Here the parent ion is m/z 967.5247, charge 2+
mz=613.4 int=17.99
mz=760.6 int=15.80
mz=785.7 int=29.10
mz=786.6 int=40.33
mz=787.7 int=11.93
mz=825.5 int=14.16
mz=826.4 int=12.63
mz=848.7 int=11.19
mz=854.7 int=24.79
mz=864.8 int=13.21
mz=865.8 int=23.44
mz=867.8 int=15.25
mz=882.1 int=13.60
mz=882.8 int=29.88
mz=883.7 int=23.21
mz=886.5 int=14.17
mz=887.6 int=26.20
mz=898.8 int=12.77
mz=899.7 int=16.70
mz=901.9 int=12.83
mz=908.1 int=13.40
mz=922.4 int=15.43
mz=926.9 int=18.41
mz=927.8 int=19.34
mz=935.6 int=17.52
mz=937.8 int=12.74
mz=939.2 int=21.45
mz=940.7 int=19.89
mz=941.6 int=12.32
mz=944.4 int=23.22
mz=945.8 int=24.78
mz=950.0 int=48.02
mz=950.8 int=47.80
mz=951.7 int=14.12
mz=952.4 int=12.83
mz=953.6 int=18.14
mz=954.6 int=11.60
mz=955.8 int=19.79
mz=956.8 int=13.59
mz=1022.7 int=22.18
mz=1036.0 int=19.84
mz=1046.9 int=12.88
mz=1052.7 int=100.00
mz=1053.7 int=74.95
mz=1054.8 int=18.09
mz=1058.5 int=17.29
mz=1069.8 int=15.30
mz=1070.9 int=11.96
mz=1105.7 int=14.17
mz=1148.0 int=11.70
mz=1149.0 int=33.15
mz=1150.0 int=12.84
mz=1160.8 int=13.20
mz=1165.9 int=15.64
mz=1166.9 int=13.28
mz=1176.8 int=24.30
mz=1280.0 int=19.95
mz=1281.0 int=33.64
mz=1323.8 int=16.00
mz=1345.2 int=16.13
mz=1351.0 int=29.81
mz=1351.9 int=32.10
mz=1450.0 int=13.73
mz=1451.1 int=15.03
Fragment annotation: 1052.7 = y8+; 1053.7 = y8+ M+1; 882.8 = b9+; 1351.0 = y11+; 865.8 = b9-NH3+; 1280.0 = y10+; 955.8 = y7+; 1165.9 = y9+; 1451.1 = y12+ M+1; 1450.0 = y12+; 956.8 = y7+ M+1; 1166.9 = y9+ M+1; 864.8 = b9-H2O+
Likeliest peptide: AQTLAVANIPFYLLDER
Posterior probability: 99%
PTMs: none; Precursor error: +2.0 ppm; Share of listed intensity explained: 28%; Bonds covered: 6 of 16; Stretches of unproven order: A1-A5, F11-R17

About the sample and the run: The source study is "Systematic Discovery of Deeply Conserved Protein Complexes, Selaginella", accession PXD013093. Biological source: Selaginella moellendorffii. The sample: run type: fraction series; material: green tissue; extract: native protein extract, size exclusion chromatography; fraction: SEC fraction 05. The peptides come from proteins digested with trypsin. Instrument used: Orbitrap Fusion Lumos. Fragment m/z values are accurate only to about 0.5.